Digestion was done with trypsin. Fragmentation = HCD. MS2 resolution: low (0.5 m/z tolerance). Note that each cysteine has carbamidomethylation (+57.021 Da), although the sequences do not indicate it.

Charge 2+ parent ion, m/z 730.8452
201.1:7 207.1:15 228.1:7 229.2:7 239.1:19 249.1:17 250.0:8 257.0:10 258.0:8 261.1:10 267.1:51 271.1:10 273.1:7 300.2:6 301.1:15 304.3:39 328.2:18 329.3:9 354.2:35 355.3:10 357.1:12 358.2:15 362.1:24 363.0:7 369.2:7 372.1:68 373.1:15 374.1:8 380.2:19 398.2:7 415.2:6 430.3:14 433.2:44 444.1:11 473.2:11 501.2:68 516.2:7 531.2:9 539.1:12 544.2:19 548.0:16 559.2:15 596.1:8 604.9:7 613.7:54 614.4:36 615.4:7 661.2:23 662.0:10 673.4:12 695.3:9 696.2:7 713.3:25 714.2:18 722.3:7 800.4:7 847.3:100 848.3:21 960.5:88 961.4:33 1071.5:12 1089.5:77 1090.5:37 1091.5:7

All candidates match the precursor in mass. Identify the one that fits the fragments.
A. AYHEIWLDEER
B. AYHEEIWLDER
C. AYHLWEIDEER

Answer: A

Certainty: firm, 99%
Labelled peaks:
207.1 a2
304.3 y2
354.2 b3-H2O
355.3 b3-H2O isotope
372.1 b3
373.1 b3 isotope
433.2 y3
473.2 a4
501.2 b4
531.2 y4-NH3
604.9 y9-H2O^2
613.7 y9^2
661.2 y5
662.0 y5 isotope
695.3 y10^2
800.4 b6
847.3 y6
848.3 y6 isotope
960.5 y7
961.4 y7 isotope
1071.5 y8-H2O
1089.5 y8
1090.5 y8 isotope